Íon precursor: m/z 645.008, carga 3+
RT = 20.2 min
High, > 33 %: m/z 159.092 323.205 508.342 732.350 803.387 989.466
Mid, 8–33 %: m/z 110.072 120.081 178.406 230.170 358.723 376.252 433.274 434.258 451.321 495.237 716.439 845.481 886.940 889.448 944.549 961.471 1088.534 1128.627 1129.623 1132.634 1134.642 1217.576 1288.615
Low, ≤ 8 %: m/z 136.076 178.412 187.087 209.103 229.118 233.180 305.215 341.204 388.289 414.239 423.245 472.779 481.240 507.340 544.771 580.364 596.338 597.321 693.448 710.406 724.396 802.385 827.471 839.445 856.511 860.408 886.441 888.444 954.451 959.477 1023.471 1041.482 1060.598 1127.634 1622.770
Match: [+304.2071]-ASN[-17.0265]GDAWVEAHGK[+304.2071] (70%)
Neutral mass: 1932.002 Da
Interpreted peaks:
- 803.387: b6
- 508.342: y2
- 159.092: immonium W
- 989.466: b7
- 732.350: b5
- 323.205: y3^2
- 451.321: y1
- 845.481: y5
- 716.439: y4
- 110.072: immonium H
- 1217.576: b9
- 961.471: a7
- 1288.615: b10
- 1088.534: b8
- 358.723: y4^2
- 376.252: b1
- 944.549: y6
- 305.215: tag ion
- 423.245: y5^2
- 209.103: internal-AH
- 472.779: y6^2
- 414.239: y5-H2O^2
- 827.471: y5-H2O
- 229.118: internal-VE

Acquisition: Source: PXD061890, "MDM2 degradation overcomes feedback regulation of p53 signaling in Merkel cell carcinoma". The sample is from Homo sapiens. Proteins were cut into peptides with trypsin. Peptides were fragmented with HCD and the spectra were recorded on Orbitrap Fusion Lumos.